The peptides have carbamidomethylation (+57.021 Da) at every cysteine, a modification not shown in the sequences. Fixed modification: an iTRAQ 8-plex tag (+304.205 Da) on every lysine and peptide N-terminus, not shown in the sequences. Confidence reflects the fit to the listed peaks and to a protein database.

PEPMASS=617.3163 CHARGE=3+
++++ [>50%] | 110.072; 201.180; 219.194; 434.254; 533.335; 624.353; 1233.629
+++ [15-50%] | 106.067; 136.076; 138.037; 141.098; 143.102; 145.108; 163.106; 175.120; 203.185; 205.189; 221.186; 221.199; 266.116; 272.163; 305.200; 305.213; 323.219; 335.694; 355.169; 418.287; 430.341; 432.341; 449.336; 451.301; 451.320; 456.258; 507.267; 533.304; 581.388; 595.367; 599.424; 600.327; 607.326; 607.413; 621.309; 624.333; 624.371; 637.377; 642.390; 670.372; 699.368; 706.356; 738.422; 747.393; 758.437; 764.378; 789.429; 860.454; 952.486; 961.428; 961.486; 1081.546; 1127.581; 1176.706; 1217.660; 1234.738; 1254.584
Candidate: EVHVEDNVPAPSPR
Posterior probability: 99%
Close rivals: none close
Mods: only the fixed ones
Monoisotopic mass: 1848.9637 Da
Precursor error: -19.8 ppm
Matched intensity: 25%
Annotation:
| m/z | ion |
|---|---|
| 624.353 | y6 |
| 110.072 | H immonium |
| 434.254 | b1 |
| 1127.581 | b7 |
| 507.267 | b6++ |
| 175.120 | y1 |
| 305.213 | cleaved tag |
| 335.694 | b3++ |
| 607.326 | y6-NH3 |
| 670.372 | b3 |
| 952.486 | y9 |
| 642.390 | a3 |
| 456.258 | y4 |
| 1081.546 | y10 |

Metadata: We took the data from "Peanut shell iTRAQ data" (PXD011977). The biological material was derived from Arachis hypogaea. Protein digestion was performed with trypsin. The peptides were measured on TripleTOF 5600.